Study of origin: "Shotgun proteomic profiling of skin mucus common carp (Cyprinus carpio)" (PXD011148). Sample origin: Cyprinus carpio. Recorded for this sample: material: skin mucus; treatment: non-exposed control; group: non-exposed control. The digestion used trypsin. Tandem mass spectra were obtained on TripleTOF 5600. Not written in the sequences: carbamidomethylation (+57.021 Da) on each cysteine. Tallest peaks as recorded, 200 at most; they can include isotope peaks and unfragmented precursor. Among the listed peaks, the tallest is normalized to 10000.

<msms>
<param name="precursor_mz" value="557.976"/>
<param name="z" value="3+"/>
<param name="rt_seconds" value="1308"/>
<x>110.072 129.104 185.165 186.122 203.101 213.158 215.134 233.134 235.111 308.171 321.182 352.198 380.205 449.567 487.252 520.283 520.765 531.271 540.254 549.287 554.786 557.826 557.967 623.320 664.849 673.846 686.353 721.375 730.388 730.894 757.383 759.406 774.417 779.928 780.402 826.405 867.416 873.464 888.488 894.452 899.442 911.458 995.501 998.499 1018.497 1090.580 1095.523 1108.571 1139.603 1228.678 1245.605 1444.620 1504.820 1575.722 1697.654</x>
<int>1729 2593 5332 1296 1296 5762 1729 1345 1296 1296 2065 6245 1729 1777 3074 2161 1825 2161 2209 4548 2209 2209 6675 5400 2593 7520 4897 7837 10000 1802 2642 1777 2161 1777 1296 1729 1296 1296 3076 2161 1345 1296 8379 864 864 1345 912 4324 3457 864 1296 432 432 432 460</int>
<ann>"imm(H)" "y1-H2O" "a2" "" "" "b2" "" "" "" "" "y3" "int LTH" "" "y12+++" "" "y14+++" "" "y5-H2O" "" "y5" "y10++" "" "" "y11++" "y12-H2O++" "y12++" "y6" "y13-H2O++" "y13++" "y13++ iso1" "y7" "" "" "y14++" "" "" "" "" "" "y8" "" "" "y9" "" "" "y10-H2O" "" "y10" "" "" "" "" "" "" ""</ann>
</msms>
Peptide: LVLTHLTHAHEVSSK (0.99)
Protein's organism: Cyprinus carpio
Measured neutral mass: 1670.906 Da
Residues whose order the peaks leave open: E11-V12, S13-K15